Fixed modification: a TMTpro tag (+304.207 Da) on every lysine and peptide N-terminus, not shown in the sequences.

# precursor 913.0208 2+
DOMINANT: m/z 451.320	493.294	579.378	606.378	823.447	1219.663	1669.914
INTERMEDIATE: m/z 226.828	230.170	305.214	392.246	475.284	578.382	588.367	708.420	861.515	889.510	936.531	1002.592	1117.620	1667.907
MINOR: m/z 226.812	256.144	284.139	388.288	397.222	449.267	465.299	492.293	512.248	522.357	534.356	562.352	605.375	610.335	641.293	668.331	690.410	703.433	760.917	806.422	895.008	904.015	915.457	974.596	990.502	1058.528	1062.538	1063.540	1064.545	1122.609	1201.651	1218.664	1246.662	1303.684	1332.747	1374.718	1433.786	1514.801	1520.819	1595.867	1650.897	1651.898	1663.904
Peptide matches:
* STLPWIDEGAK (almost certain, 99%)
Mods: only the fixed ones
Elemental formula: C71[13C]14H135N15[15N]4O24
Calculated mass: 1824.0278 Da
Precursor error: -0.4 ppm
Measured neutral mass: 1824.027 Da
Peak labels: b3 (606.378); y8 (1219.663); b2 (493.294); y5 (823.447); y3 (579.378); y1 (451.320); y4 (708.420); a3 (578.382); b5 (889.510); y6 (936.531); b1 (392.246); b7 (1117.620); b6 (1002.592); b3-H2O (588.367); whole tag (305.214); b2-H2O (475.284); a5 (861.515); y2 (522.357); y7 (1122.609); precursor-H2O++ (904.015); b8 (1246.662); b10 (1374.718); y9 (1332.747); int(PW) (284.139); y4-H2O (690.410); y3-NH3 (562.352); int(PWID) (512.248); a2 (465.299); b4 (703.433); y8++ (610.335); y8-H2O (1201.651); y10 (1433.786); b9 (1303.684); a6 (974.596); int(PW-CO) (256.144); int(LPW) (397.222); int(PWIDE) (641.293); a8 (1218.664); y5-NH3 (806.422)

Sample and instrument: The digestion used trypsin. Tandem mass spectra were obtained on Orbitrap Fusion Lumos.